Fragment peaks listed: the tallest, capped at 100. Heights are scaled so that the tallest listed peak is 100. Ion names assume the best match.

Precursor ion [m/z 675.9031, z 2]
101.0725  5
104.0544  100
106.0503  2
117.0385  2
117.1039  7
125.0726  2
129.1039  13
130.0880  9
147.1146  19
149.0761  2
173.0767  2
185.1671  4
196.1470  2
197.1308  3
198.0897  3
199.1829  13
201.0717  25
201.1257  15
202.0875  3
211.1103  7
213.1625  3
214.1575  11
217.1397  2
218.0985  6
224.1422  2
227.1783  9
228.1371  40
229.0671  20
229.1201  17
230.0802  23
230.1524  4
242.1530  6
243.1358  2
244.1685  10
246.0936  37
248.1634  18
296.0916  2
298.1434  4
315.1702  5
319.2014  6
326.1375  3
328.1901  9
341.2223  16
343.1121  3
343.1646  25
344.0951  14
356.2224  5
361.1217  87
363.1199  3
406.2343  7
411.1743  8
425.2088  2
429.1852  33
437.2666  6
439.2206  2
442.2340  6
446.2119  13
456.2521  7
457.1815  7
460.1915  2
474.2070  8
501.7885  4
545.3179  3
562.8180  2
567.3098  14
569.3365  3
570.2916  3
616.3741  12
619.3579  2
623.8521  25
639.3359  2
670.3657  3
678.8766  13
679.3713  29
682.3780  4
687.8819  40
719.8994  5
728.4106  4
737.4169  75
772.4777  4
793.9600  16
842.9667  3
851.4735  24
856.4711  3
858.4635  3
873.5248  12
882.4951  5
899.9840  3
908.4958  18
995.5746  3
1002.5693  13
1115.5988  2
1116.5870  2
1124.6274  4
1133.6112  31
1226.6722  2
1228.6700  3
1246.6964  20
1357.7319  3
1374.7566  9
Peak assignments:
147.1146,y1
244.1685,y2
545.3179,y5
682.3780,y6
882.4951,y8
995.5746,y9
1124.6274,y10
562.8180,y10^2+
619.3579,y11^2+
227.1783,b2
356.2224,b3
129.1039,y1-18
130.0880,y1-17
199.1829,a2
104.0544,immonium M
Candidate: LLELSIHGMLPK (confidence 99%)
Theoretical neutral mass: 1349.7741 Da
Precursor mass error: +13.0 ppm
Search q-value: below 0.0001
Observed mass: 1349.792 Da
Residues the ladder does not order: S5-I6, G8-L10

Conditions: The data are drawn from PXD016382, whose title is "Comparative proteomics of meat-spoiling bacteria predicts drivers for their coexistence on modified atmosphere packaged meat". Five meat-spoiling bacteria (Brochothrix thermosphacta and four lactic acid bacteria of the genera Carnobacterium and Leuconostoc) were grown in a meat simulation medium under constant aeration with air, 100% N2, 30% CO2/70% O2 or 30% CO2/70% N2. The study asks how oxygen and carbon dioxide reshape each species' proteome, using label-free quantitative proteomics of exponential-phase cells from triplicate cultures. Conditions of this sample: material: bacterial cells; medium: meat simulation medium; time: exponential growth phase. Peptides were generated by digestion with trypsin. Note that the data were acquired on Q Exactive HF-X with HCD fragmentation.